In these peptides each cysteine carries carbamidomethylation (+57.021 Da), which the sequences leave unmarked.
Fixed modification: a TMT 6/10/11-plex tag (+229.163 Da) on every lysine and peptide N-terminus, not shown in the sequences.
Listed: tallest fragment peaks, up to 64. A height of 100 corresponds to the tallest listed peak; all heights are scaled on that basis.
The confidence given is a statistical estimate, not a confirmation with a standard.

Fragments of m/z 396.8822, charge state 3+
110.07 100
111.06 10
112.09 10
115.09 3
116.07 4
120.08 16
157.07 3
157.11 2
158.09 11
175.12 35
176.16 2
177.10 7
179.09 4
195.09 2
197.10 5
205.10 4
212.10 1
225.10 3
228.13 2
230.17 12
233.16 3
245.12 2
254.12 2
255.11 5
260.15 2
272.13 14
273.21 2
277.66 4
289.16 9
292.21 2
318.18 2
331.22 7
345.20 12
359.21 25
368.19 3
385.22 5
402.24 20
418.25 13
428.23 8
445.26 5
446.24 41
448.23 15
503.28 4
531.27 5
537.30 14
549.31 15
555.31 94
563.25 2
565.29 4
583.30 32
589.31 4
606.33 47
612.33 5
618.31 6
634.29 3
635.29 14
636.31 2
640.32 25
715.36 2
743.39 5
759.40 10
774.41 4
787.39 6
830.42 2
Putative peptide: ESHGFINR [almost certain, 99%]
Molecular formula: C49[13C]4H82N15[15N]O15
Monoisotopic mass: 1187.6250 Da
Precursor error: -0.2 ppm
Explained intensity: 81%
Organism: Nematostella vectensis
Stretches of unproven order: none
Fragment ions:
y1	175.12
y2	289.16
y3	402.24
y4	549.31
y5	606.33
y6	743.39
y7	830.42
b1	359.21
b2	446.24
b3	583.30
b4	640.32
b5	787.39
y1-H2O	157.11
y1-NH3	158.09
y2-NH3	272.13
y3-NH3	385.22
y5-NH3	589.31
b2-H2O	428.23
b3-H2O	565.29
a1	331.22
a2	418.25
a3	555.31
a4	612.33
a5	759.40
int. GF-CO	177.10
int. HG	195.09
int. SH-CO	197.10
int. GF	205.10
int. SH	225.10
int. IN	228.13
int. GFI	318.18
imm. H	110.07
imm. R-NH3	112.09
imm. F	120.08
intact tag	230.17

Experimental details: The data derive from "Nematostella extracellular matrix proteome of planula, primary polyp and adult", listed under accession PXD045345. The analysed material came from Nematostella vectensis. The sample: material: decellularized mesoglea (extracellular matrix). The peptides come from proteins digested with trypsin. Source instrument: Q Exactive.